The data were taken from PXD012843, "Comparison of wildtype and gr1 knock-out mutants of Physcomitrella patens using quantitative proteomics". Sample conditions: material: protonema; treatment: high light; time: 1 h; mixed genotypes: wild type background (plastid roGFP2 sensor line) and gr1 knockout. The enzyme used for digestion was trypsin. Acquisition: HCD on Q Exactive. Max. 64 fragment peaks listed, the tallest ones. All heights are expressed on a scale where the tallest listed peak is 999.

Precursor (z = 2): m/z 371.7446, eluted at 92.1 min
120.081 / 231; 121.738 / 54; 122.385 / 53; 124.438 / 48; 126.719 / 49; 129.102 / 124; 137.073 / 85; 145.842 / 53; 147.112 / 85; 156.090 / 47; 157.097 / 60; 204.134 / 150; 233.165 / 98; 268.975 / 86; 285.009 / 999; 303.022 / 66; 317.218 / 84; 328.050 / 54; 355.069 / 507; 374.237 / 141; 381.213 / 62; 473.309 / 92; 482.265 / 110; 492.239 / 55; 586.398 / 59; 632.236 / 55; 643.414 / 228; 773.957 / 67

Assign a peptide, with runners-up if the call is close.
VGLVGLGK
P(correct): 99%

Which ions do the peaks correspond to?
129.102: a2, 147.112: y1, 157.097: b2, 204.134: y2, 317.218: y3, 374.237: y4, 473.309: y5, 586.398: y6, 643.414: y7

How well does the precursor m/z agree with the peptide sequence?
Calculated m/z 371.7447 implies an error of -0.3 ppm.

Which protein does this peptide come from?
Cytosol aminopeptidase domain-containing protein (LOC112295126, A0A2K1J1S8), residues 196 to 203.